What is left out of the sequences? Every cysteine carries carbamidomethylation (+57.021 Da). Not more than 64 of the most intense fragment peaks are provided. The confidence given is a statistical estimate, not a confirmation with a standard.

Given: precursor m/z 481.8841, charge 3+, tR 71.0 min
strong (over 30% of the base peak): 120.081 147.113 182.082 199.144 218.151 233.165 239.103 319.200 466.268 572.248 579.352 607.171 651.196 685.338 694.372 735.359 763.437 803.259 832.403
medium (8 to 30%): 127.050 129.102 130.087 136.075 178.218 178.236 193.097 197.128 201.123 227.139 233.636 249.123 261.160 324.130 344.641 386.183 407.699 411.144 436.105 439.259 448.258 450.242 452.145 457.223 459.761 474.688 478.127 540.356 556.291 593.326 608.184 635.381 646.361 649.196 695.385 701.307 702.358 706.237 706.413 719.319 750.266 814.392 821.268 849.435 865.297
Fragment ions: [(120.081, "imm(F)"), (129.102, "y1-H2O"), (130.087, "y1-NH3"), (147.113, "y1"), (201.123, "y2-NH3"), (218.151, "y2"), (233.636, "y4^2+"), (319.200, "y3"), (448.258, "y4-H2O"), (466.268, "y4"), (579.352, "y5"), (651.196, "b6"), (750.266, "b7"), (865.297, "b8")]
Rank 1: GNPTVEVDLFTAK with an iron(III) ion in place of three protons (+52.911 Da); the site is not settled
Reliability: 90%
Other candidates: none found

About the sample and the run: The proteins were cleaved with trypsin. Peptides were fragmented with HCD and the spectra were recorded on Orbitrap Fusion Lumos.